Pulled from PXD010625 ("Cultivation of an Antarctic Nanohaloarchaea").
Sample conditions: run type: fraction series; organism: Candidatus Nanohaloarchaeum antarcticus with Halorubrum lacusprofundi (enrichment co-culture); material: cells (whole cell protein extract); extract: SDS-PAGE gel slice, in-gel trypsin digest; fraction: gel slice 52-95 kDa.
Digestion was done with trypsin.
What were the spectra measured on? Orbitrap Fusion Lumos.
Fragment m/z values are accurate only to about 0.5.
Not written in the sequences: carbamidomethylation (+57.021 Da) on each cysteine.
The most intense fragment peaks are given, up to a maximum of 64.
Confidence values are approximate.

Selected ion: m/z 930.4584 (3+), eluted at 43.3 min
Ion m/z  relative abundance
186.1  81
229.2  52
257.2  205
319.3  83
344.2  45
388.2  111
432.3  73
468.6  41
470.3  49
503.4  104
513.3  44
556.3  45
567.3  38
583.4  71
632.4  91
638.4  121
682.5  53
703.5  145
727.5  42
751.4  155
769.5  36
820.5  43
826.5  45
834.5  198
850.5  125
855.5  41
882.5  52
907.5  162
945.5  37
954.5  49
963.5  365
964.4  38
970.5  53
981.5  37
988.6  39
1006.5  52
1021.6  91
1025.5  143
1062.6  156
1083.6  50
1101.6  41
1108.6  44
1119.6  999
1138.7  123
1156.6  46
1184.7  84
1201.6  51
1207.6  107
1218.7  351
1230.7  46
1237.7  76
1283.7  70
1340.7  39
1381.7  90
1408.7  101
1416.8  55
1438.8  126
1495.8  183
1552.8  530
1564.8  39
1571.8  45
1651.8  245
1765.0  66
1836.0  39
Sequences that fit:
  NAAMPAPETAAIVGGGYVGVEMAEALSGR (99%)
Mods: none; Monoisotopic mass: 2788.3524 Da; Precursor mass error: +0.3 ppm
Explained peaks:
- 319.3: y3 +SGR
- 432.3: y4 +L
- 503.4: y5 +A
- 632.4: y6 +E
- 703.5: y7 +A
- 834.5: y8 +M
- 963.5: y9 +E
- 1062.6: y10 +V
- 1119.6: y11 +G
- 1218.7: y12 +V
- 1381.7: y13 +Y
- 1438.8: y14 +G
- 1495.8: y15 +G
- 1552.8: y16 +G
- 1651.8: y17 +V
- 826.5: y17 2+
- 1765.0: y18 +I
- 1836.0: y19 +A
- 186.1: b2 +NA
- 257.2: b3 +A
- 388.2: b4 +M
- 556.3: b6 +PA
- 954.5: b10
- 1025.5: b11 +A
- 513.3: b11 2+
- 1138.7: b12 +I
- 1237.7: b13 +V
- 1408.7: b16 +GGG
- 1571.8: b17 +Y
- 1101.6: y11-H2O
- 1108.6: y23-H2O 2+
- 229.2: a3
- 964.4: y9 13C